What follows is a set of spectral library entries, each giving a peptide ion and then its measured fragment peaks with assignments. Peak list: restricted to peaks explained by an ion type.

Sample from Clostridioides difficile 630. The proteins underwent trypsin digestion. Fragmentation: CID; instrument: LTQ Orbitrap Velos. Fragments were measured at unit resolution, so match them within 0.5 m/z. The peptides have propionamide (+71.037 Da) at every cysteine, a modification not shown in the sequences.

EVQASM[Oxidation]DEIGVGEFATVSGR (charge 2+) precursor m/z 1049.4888
319.2: 8 [y3]
411.1: 11 [b4-NH3]
519.3: 12 [y5]
590.4: 10 [y6]
737.3: 20 [y7]
866.5: 10 [y8]
888.5: 12 [b8-H2O]
906.5: 11 [b8 or y9-NH3]
923.5: 84 [y9]
924.6: 16 [y9 M+1]
926.6: 9 [y18-H2O++]
935.6: 12 [y18++]
1001.5: 19 [b9-H2O]
1005.6: 9 [y10-NH3]
1019.5: 41 [b9]
1020.6: 8 [b9 M+1]
1022.7: 19 [y10]
1023.7: 6 [y10 M+1]
1079.6: 100 [y11]
1080.6: 13 [y11 M+1]
1157.5: 13 [b11-H2O]
1158.6: 9 [b11-H2O M+1]
1175.6: 33 [b11]
1176.6: 9 [b11 M+1]
1192.7: 22 [y12]
1361.7: 8 [b13]
1436.8: 10 [y14]
1437.8: 6 [y14 M+1]
1490.8: 6 [b14-H2O]
1508.8: 7 [b14]
1579.9: 10 [b15]
1670.9: 6 [y16]
1742.0: 7 [y17]
1761.8: 12 [b17-H2O]
1780.0: 14 [b17]
1781.0: 7 [b17 M+1]
Confidence: 99%

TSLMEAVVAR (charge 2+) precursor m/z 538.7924
246.2: 17 [y2]
284.2: 30 [b3-H2O]
302.1: 19 [b3]
345.3: 38 [y3]
433.2: 19 [b4]
515.4: 62 [y5]
529.9: 100 [precursor-H2O++]
615.4: 11 [b6-H2O]
633.3: 21 [b6]
644.4: 97 [y6]
645.6: 11 [y6 M+1]
732.5: 34 [b7]
775.5: 98 [y7]
813.5: 10 [b8-H2O]
831.5: 22 [b8]
888.5: 60 [y8]
902.5: 11 [b9]
Confidence: 99%

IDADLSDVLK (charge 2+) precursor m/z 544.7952
201.1: 6 [a2]
229.1: 24 [b2]
260.2: 2 [y2]
300.1: 6 [b3]
359.3: 3 [y3]
397.2: 9 [b4-H2O]
415.2: 14 [b4]
416.3: 1 [b4 M+1]
430.9: 2 [y8++]
474.4: 6 [y4]
500.3: 4 [a5]
510.5: 4 [b5-H2O]
511.4: 2 [b5-H2O M+1]
528.3: 10 [b5]
529.5: 2 [b5 M+1]
535.9: 32 [precursor-H2O++]
561.4: 35 [y5]
562.4: 4 [y5 M+1]
615.3: 2 [b6]
674.5: 28 [y6]
675.5: 5 [y6 M+1]
730.3: 4 [b7]
789.5: 24 [y7]
790.5: 5 [y7 M+1]
829.5: 4 [b8]
860.5: 100 [y8]
861.5: 24 [y8 M+1]
942.5: 6 [b9]
943.5: 1 [b9 M+1]
975.5: 24 [y9]
976.6: 7 [y9 M+1]
Confidence: 99%

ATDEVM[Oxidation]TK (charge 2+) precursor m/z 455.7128
145.1: 4 [a2]
173.1: 11 [b2]
248.2: 3 [y2]
270.2: 4 [b3-H2O]
369.8: 5 [y6++]
395.3: 8 [y3]
399.2: 1 [b4-H2O]
417.2: 5 [b4]
420.3: 11 [y7++]
446.8: 100 [precursor-H2O++]
494.3: 12 [y4]
516.3: 4 [b5]
623.4: 12 [y5]
663.3: 3 [b6]
720.4: 2 [y6-H2O]
738.4: 71 [y6]
739.4: 11 [y6 M+1]
746.4: 1 [b7-H2O]
764.5: 2 [b7]
Confidence: 99%

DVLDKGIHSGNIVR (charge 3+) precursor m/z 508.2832
187.1: 16 [a2]
215.0: 8 [b2]
437.1: 21 [y12+++]
443.3: 4 [b4]
470.1: 21 [y13+++]
476.7: 6 [y9++]
541.0: 23 [y10++]
558.4: 6 [y5]
598.5: 31 [y11++]
645.7: 32 [y6]
646.5: 17 [y6 M+1]
655.1: 100 [y12++]
741.5: 4 [b7]
Confidence: 99%